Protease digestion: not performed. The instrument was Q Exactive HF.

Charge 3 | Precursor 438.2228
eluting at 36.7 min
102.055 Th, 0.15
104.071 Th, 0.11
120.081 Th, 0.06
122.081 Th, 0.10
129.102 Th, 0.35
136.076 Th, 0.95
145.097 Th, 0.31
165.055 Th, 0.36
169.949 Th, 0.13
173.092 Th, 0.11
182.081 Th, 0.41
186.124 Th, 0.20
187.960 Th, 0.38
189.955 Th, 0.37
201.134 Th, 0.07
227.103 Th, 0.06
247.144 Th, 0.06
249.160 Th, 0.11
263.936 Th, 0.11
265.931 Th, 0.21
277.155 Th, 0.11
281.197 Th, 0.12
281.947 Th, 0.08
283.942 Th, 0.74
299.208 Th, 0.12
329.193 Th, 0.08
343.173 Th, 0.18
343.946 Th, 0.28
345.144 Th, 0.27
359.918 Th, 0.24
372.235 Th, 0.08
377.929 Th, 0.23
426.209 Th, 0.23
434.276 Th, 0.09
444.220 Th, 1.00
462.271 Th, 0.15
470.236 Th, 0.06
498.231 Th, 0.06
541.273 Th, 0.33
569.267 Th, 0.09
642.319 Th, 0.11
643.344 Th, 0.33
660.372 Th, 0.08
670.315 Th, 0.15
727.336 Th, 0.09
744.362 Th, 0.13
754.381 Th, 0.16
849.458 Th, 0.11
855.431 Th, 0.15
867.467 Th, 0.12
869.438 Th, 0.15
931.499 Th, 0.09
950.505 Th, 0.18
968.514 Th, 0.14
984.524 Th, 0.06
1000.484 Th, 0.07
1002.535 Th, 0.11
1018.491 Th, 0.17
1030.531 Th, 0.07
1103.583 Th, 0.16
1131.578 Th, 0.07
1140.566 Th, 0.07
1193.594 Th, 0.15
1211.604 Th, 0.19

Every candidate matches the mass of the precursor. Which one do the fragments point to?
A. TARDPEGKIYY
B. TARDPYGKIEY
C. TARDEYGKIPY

TARDPEGKIYY, listed as A.

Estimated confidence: 99%
Ions assigned:
  102.055 imm(E)
  136.076 imm(Y)
  145.097 a2
  173.092 b2
  182.081 y1
  186.124 internal GK
  227.103 internal PE
  249.160 internal IY-CO
  277.155 internal IY
  299.208 internal GKI
  329.193 b3
  343.173 internal ARD
  345.144 y2
  426.209 b4-H2O
  444.220 b4
  462.271 internal GKIY
  498.231 internal RDPE
  541.273 b5
  642.319 a6
  643.344 y5
  670.315 b6
  727.336 b7
  754.381 y6-H2O
  855.431 b8
  869.438 y7
  950.505 b9-H2O
  968.514 b9
  1103.583 a10
  1131.578 b10
  1140.566 y9
  1193.594 y10-H2O
  1211.604 y10